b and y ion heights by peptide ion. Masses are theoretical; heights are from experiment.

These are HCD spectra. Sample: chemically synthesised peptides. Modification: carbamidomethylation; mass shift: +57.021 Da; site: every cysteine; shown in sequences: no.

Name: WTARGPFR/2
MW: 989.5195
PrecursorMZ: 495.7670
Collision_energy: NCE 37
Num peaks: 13
175.119 999 y1+
288.134 145 b2+
316.685 26 y5++
322.187 25 y2+
352.204 124 y6++
402.727 176 y7++
419.240 145 y3+
476.262 678 y4+
515.273 139 b4+
572.294 32 b5+
669.347 84 b6+
804.448 26 y7+
816.415 194 b7+

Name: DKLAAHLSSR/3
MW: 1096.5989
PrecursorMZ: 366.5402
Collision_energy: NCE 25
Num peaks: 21
175.119 39 y1+
231.637 25 y4++
244.129 83 b2+
262.151 39 y2+
300.167 397 y5++
318.677 129 b6++
335.685 286 y6++
349.183 518 y3+
357.213 42 b3+
371.204 525 y7++
375.219 20 b7++
418.735 24 b8++
427.746 999 y8++
428.250 503 b4+
462.267 599 y4+
491.793 30 y9++
499.287 96 b5+
599.326 104 y5+
636.346 89 b6+
670.363 106 y6+
741.400 57 y7+

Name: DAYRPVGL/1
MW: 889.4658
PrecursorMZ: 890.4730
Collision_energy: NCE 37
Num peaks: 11
187.071 180 b2+
189.123 85 y2+
288.192 187 y3+
350.135 233 b3+
385.245 794 y4+
506.236 999 b4+
541.346 98 y5+
702.357 80 b6+
704.409 70 y6+
759.378 77 b7+
775.446 916 y7+

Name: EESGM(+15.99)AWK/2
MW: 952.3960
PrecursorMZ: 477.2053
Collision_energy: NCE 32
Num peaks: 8
147.113 999 y1+
259.092 78 b2+
333.192 303 y2+
348.163 165 y6++
404.229 314 y3+
551.265 184 y4+
608.286 413 y5+
695.318 687 y6+

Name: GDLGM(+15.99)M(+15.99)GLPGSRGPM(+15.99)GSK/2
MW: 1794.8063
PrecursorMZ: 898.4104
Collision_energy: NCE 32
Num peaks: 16
147.113 69 y1+
291.166 99 y3+
343.161 80 b4+
490.197 47 b5+
495.245 72 y10++
592.276 54 y6+
653.816 42 y13++
694.253 61 b7+
748.377 207 y7+
755.844 77 y15++
807.338 59 b8+
812.386 149 y16++
835.409 145 y8+
892.431 48 y9+
989.483 999 y10+
1159.589 122 y12+